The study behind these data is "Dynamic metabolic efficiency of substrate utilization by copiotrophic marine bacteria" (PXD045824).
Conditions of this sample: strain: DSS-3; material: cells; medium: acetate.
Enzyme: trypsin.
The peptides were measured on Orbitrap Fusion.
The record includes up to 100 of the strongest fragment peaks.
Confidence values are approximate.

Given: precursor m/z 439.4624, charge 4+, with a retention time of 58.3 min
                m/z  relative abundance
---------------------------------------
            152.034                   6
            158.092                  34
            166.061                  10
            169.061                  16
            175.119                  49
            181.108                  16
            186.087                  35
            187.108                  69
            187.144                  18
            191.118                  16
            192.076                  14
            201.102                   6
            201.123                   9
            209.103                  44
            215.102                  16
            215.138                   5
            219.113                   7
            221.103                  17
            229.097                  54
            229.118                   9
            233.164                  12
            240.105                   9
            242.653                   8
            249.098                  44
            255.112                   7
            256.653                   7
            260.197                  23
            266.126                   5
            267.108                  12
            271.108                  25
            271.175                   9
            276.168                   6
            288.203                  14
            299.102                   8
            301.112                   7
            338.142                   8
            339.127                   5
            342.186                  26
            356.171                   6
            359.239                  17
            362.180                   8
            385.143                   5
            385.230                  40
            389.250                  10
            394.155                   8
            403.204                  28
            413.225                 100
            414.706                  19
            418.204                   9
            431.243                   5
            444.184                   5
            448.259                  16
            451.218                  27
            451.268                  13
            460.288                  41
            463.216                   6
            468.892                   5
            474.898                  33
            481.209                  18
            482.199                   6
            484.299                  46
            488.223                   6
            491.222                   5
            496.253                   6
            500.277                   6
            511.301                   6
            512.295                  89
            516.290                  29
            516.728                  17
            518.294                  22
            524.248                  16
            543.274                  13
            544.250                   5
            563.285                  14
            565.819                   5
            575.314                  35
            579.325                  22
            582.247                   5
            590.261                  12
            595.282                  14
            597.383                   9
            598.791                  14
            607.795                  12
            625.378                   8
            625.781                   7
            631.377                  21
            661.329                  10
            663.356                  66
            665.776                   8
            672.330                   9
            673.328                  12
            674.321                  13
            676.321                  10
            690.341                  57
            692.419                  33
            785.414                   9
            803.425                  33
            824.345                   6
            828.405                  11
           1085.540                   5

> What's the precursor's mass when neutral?
Computed: 1753.820 Da. Method: (m/z − 1.00728) × 4.

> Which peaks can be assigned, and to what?
260.20 (y2), 448.26 (y4), 563.29 (y5), 828.41 (y7), 414.71 (y7(2+)), 1085.54 (y10), 543.27 (y10(2+)), 607.80 (y11(2+)), 676.32 (y12(2+)), 451.22 (y12(3+)), 474.90 (y13(3+)), 186.09 (b2), 673.33 (y6-18), 674.32 (y6-17), 598.79 (y11-18(2+)), 169.06 (b2-17), 158.09 (a2)

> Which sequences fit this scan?
NAFAHESGIHQDGMLK
How sure: 99%
Likely interfering peptide: RGQAVLDDTALR (3+), giving 175.12 (y1), 288.20 (y2), 342.19 (b3), 359.24 (y3), 413.23 (b4), 460.29 (y4), 512.30 (b5), 575.31 (y5), 625.38 (b6), 690.34 (y6), 803.43 (y7)